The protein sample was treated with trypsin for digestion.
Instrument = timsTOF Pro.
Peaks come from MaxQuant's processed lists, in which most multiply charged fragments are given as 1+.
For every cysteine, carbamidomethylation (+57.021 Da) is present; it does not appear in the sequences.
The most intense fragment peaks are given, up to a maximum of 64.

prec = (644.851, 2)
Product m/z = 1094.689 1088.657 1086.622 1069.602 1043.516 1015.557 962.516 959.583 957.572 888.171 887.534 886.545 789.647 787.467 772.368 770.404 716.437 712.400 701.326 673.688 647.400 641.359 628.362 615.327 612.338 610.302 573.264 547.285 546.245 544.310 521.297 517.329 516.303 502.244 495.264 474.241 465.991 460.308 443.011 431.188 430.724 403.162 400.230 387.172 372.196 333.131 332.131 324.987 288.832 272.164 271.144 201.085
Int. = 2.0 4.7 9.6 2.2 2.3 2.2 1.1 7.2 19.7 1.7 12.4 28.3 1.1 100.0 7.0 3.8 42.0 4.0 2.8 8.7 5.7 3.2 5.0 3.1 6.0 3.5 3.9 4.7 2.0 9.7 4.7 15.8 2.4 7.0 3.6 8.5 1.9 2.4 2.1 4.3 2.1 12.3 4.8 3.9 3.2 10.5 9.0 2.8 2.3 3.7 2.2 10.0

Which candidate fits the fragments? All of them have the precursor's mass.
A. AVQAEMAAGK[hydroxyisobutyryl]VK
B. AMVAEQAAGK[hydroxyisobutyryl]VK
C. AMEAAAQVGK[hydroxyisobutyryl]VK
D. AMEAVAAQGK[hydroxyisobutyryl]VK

D, that is, AMEAVAAQGK[hydroxyisobutyryl]VK. The counts of b and y ions that match are 5 for A, 7 for B, 9 for C and 12 for D.

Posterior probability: 90%
Labelled peaks:
201.085	internal-EA
332.131	b3
403.162	b4
460.308	y3
517.329	y4
573.264	b6
628.362	y5-NH3
716.437	y6
772.368	b8
787.467	y7
886.545	y8
957.572	y9
1043.516	b10
1069.602	y10-NH3
1086.622	y10